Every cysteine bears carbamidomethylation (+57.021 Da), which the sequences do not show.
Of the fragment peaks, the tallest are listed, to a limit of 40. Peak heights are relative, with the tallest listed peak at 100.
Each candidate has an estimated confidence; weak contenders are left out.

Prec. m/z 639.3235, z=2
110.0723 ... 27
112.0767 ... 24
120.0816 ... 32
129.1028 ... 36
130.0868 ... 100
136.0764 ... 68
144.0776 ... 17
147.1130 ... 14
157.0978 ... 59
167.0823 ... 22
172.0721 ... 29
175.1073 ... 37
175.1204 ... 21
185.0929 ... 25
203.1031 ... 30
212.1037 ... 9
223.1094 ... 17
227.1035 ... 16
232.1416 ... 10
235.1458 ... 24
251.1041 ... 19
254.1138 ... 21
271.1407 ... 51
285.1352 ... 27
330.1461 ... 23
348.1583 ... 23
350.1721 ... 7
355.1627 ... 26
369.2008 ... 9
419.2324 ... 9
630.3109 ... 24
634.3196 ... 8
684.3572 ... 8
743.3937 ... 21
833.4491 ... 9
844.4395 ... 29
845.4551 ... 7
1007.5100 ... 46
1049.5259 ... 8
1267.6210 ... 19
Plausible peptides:
1. NGVYTLNFHGR [99%]
PTMs: none; Molecular formula: C57H84N18O16; Monoisotopic mass: 1276.6313 Da; Error: +0.9 ppm; Explained intensity: 52%; Cleavages seen: 8 of 10; Protein match: Tubby-related protein 2 (TULP2, O00295); Protein's organism: Homo sapiens; Neutral mass: 1276.632 Da
Matched peaks:
imm. H: 110.0723
imm. F: 120.0816
int GV-CO: 129.1028
imm. Y: 136.0764
a2+: 144.0776
int GV: 157.0978
b2+: 172.0721
y1+: 175.1204
y2+: 232.1416
b3-NH3+: 254.1138
b3+: 271.1407
int FH: 285.1352
y3+: 369.2008
y5+: 630.3109
y6+: 743.3937
y7+: 844.4395
y8+: 1007.5100

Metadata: Taxon: Homo sapiens. Peptides were fragmented with HCD.